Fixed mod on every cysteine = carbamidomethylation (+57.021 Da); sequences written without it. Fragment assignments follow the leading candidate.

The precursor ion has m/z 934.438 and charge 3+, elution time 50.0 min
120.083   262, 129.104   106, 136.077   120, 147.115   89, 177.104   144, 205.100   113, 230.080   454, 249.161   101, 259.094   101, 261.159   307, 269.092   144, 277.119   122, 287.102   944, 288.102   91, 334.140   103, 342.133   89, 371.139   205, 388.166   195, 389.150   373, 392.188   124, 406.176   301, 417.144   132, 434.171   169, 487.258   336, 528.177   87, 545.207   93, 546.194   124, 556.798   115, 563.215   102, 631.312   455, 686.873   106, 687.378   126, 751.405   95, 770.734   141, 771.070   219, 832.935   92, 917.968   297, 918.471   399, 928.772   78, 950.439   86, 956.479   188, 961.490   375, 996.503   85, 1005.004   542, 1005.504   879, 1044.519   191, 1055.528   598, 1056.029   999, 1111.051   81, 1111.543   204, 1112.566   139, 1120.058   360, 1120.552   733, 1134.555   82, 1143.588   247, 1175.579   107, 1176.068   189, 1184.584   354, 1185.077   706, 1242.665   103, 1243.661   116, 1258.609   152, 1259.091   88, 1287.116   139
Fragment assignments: 147.12 (y1+ +K) | 261.16 (y2+ +N) | 487.26 (y4+ +PE) | 631.31 (y6+ +GS) | 956.48 (y9+ +PLD) | 556.80 (y10++ +R) | 686.87 (y12++ +FI) | 917.97 (y16++) | 961.49 (y17++ +S) | 1005.00 (y18++ +S) | 1055.53 (y19++ +T) | 1120.06 (y20++ +E) | 230.08 (b2+ +DN) | 287.10 (b3+ +G) | 434.17 (b4+ +F) | 563.22 (b5+ +E) | 129.10 (y1-H2O+) | 1111.05 (y20-H2O++) | 1111.54 (y20-NH3++) | 1176.07 (y21-NH3++) | 269.09 (b3-H2O+) | 417.14 (b4-NH3+) | 545.21 (b5-H2O+) | 546.19 (b5-NH3+) | 406.18 (a4+) | 928.77 (precursor-NH3+++) | 177.10 (int(GF-CO)) | 205.10 (int(GF)) | 259.09 (int(EE)) | 277.12 (int(FE)) | 120.08 (immonium F) | 136.08 (immonium Y) | 687.38 (y12++ iso1) | 918.47 (y16++ iso1) | 1005.50 (y18++ iso1) | 1056.03 (y19++ iso1) | 1120.55 (y20++ iso1)
Ranked matches:
  DNGFEETSSGNYQFIRPLDGSPENK (99%)
Monoisotopic mass: 2800.2576 Da
Protein: DUF1831 domain-containing protein (RAK27_16450, A0AAW9K347)
Residues: 29-53
Order not fixed by the main ion series: D1-N2, G10-Q13, F14-I15, P17-D19, G20-S21, P22-E23

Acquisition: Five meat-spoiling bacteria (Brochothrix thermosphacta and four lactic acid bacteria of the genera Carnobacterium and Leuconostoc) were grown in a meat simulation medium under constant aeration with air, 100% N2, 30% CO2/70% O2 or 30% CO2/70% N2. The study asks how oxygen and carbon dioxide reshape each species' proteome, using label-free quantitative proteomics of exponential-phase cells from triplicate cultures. Experimental condition: material: bacterial cells; medium: meat simulation medium; time: exponential growth phase. Peptides were generated by digestion with trypsin. Fragmentation by HCD; spectra measured on Q Exactive HF-X.